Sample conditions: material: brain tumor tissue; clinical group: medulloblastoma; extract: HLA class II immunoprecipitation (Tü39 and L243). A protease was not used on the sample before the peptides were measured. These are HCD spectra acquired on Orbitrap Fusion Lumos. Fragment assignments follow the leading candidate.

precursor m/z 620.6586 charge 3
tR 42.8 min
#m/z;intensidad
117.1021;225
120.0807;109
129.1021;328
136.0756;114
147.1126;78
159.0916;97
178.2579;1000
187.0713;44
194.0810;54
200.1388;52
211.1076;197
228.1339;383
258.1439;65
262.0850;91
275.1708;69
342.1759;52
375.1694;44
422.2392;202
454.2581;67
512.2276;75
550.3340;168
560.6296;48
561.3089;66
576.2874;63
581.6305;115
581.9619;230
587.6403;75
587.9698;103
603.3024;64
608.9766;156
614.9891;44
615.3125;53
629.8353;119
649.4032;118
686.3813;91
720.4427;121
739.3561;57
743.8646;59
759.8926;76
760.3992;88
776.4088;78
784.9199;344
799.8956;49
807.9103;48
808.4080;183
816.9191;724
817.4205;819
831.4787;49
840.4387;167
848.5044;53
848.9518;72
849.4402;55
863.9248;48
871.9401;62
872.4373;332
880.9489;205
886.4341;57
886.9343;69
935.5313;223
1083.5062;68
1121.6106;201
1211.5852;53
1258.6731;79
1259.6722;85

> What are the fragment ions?
817.4205 -> y13 2+ isotope | 816.9191 -> y13 2+ | 228.1339 -> b2 | 784.9199 -> y13-CH4SO 2+ | 872.4373 -> y14-NH3 2+ | 129.1021 -> y1-H2O | 935.5313 -> y8 | 880.9489 -> y14 2+ | 422.2392 -> y3 | 1121.6106 -> y9 | 211.1076 -> b2-NH3 | 808.4080 -> y13-NH3 2+ | 550.3340 -> y4 | 720.4427 -> y6 | 629.8353 -> y10 2+ | 649.4032 -> y5 | 120.0807 -> F immonium | 159.0916 -> W immonium | 686.3813 -> y11 2+ | 262.0850 -> int NM(ox) | 760.3992 -> y12 2+ isotope | 1259.6722 -> y10 isotope | 1258.6731 -> y10 | 147.1126 -> y1 | 759.8926 -> y12 2+ | 512.2276 -> int NM(ox)LH | 848.9518 -> y14-CH4SO 2+ | 275.1708 -> y2 | 561.3089 -> y9 2+ | 258.1439 -> y2-NH3 | 871.9401 -> y14-H2O 2+ | 739.3561 -> b6 | 848.5044 -> y7 | 200.1388 -> a2 | 342.1759 -> b3 | 831.4787 -> y7-NH3 | 807.9103 -> y13-H2O 2+ | 614.9891 -> prec-NH3 3+ | 375.1694 -> int NM(ox)L

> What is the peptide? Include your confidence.
- VQNM(ox)LHWSQAVKFQK: 0.99

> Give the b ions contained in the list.
b2, b3 and b6.